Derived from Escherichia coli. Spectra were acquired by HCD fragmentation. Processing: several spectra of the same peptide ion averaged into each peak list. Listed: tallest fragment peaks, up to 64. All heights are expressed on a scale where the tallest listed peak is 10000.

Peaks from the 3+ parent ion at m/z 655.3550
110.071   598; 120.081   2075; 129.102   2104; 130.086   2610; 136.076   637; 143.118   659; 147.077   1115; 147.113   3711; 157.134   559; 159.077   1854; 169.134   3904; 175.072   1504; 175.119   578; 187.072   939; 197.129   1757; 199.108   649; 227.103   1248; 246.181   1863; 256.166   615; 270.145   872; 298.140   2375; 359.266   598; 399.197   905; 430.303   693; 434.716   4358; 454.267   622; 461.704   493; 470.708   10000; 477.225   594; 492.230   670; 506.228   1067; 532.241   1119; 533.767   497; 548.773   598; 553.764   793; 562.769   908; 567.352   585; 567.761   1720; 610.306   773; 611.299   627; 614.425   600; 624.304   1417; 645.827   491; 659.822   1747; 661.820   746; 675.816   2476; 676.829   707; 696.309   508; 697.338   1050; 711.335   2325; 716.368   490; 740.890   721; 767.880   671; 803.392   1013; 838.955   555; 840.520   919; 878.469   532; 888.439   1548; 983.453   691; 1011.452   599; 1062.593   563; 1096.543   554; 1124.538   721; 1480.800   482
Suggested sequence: SSIPVFGVDALPEALALVK plus a potassium ion in place of a proton (+37.956 Da), site not determined
Certainty: 99%
Protein: D-galactose/methyl-galactoside binding periplasmic protein MglB (mglB, P0AEE5)
Annotated peaks: 120.081 = immonium F; 129.102 = y1-H2O; 130.086 = y1-NH3; 147.077 = a2; 147.113 = y1; 175.072 = b2; 246.181 = y2; 256.166 = ALA internal; 270.145 = b3-H2O; 298.140 = PEA internal; 359.266 = y3; 430.303 = y4; 614.425 = y6; 740.890 = y14 2+; 838.955 = y16 2+; 840.520 = y8; 983.453 = a10; 1011.452 = b10; 1096.543 = a11; 1124.538 = b11